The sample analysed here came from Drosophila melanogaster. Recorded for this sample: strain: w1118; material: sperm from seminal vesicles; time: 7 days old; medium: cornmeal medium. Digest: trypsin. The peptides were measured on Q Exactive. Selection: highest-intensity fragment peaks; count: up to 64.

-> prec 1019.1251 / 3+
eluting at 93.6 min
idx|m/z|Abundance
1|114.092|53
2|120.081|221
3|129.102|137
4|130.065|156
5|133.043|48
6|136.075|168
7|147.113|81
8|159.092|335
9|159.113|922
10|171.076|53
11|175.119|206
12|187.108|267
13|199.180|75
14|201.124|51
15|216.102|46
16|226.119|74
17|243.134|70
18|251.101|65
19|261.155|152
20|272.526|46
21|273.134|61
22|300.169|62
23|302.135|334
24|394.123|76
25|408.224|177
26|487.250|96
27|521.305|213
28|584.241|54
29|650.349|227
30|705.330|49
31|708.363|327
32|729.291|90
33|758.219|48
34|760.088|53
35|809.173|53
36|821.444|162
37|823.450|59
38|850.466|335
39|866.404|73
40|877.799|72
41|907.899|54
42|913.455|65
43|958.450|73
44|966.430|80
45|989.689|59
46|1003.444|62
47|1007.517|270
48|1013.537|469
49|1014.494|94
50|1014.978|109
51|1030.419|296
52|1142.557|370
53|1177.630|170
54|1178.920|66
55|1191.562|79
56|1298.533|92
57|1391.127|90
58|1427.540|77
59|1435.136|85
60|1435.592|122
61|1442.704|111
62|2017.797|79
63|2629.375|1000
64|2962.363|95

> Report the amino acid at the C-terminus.
It is lysine (K).

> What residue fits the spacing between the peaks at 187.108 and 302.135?
The interval measures 115.027 and matches aspartate (D), residue mass 115.027.

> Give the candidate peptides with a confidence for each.
SVDYDM(ox)FRPGNWENWEYSLELFNK - 99%

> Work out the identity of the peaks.
147.113 y1 | 261.155 y2 | 408.224 y3 | 521.305 y4 | 650.349 y5 | 850.466 y7 | 1013.537 y8 | 1142.557 y9 | 1442.704 y11 | 1435.136 y22++ | 187.108 b2 | 302.135 b3 | 1030.419 b8 | 1298.533 b11 | 129.102 y1-H2O | 966.430 b8-CH4SO | 584.241 b10-NH3++ | 159.113 a2 | 201.124 internal SL | 243.134 internal LE | 251.101 internal YS | 394.123 internal DYD | 120.081 imm(F) | 136.075 imm(Y) | 159.092 imm(W)

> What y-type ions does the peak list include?
y1, y2, y3, y4, y5, y7, y8, y9, y11 and y22.

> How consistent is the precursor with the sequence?
With a calculated m/z of 1019.1238, the error comes to +1.3 ppm.

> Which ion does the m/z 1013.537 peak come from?
Identity of m/z 1013.537: y8 - the last 8 residues (YSLELFNK), charge 1+.

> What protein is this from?
Dynein-1, subspecies f (Dhc98D, Q9VAV5), residues 796 to 819.